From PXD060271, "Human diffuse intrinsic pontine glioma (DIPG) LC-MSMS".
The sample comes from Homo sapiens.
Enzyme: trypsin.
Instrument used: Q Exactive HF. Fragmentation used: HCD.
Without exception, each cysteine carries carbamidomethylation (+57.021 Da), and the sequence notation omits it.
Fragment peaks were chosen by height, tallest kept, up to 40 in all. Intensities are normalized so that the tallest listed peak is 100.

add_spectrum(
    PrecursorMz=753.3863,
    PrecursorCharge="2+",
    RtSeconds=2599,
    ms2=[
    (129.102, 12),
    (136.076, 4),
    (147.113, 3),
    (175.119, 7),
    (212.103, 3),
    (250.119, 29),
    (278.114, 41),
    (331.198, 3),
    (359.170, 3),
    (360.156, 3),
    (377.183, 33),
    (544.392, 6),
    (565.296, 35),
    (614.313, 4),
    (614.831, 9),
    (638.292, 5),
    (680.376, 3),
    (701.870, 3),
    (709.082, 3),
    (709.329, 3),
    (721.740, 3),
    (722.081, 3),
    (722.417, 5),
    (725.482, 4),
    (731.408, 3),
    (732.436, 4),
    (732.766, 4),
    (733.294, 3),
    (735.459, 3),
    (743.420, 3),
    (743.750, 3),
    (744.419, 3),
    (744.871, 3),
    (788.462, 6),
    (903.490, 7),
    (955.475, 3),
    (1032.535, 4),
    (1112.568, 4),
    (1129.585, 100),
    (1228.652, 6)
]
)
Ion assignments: {"175.119": "y1", "544.392": "y4", "788.462": "y6", "903.490": "y7", "1032.535": "y8", "1129.585": "y9", "565.296": "y9^2", "1228.652": "y10", "614.831": "y10^2", "278.114": "b2", "377.183": "b3", "1112.568": "y9-17", "359.170": "b3-18", "360.156": "b3-17", "250.119": "a2", "744.871": "p-17^2", "136.076": "imm(Y)"}
Hits:
1. NYVPEDEDLKKR: 99%
PTMs: none; Formula: C65H104N18O23; Error: +3.9 ppm; Cleavages seen: 7 of 11; Taxon: Homo sapiens; Neutral mass: 1504.758 Da; Residues whose order the peaks leave open: N1-Y2, E7-D8, L9-K11